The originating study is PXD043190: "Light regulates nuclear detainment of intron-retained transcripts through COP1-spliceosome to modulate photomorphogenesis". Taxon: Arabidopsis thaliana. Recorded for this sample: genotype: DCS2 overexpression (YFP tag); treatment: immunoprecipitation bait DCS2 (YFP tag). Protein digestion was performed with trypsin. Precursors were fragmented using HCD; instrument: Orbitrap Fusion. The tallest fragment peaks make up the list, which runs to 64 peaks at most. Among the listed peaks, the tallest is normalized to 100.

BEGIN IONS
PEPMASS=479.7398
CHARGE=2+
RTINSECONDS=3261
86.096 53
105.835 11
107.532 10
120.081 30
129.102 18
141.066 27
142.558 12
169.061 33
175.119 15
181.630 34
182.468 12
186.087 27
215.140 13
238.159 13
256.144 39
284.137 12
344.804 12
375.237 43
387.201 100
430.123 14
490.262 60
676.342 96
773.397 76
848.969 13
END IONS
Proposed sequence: ANPWDLSR (firm)
Modified residues: none | Calculated monoisotopic mass: 957.4668 Da | Intensity explained: 65% | Cleavages seen: 5 of 7 | Taxon: Arabidopsis thaliana
Peak identities:
mz,ion
387.201,y6^2
676.342,y5
773.397,y6
490.262,y4
86.096,Imm-L/I
375.237,y3
169.061,b2-17
186.087,b2
175.119,y1